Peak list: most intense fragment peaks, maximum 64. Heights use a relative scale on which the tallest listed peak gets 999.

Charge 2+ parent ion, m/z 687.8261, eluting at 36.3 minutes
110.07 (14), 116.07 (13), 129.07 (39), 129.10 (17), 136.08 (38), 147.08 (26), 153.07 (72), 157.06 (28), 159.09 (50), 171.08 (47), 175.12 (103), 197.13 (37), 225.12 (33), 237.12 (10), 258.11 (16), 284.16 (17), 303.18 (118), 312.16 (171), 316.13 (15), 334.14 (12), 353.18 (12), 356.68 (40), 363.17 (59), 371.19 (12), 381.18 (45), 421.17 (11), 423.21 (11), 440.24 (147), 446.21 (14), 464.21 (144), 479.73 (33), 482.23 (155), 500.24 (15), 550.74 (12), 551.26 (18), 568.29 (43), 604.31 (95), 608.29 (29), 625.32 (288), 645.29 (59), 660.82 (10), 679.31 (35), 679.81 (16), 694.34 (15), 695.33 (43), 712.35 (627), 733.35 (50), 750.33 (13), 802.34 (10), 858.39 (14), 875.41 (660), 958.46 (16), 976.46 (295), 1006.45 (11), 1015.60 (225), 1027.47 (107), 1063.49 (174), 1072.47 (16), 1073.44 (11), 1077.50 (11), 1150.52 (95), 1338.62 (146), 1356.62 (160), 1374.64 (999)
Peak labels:
110.07: Imm-H
136.08: Imm-Y
175.12: y1
197.13: a2
225.12: b2
284.16: a3
303.18: y2
312.16: b3
356.68: y6(2+)
381.18: b4-18
423.21: y3-17
440.24: y3
479.73: y8-18(2+)
482.23: b5-18
500.24: b5
568.29: y4
608.29: y5-17
625.32: y5
645.29: b6-18
679.31: precursor-17(2+)
694.34: y6-18
695.33: y6-17
712.35: y6
750.33: b7
858.39: y7-17
875.41: y7
976.46: y8
1063.49: y9
1072.47: b10
1150.52: y10
1374.64: precursor
Peptide call: (pyro)-QLSSTYSGQHQR [0.99]
Modified residues: cyclisation to pyroglutamate on the N-terminus
Mass error: +3.8 ppm
Matched intensity: 75%
Bond coverage: 10 of 11
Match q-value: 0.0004
Order taken from the database: Q1-L2

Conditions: The sample derives from Homo sapiens. No protease step here; the peptides were measured undigested. MS instrument: orbitrap.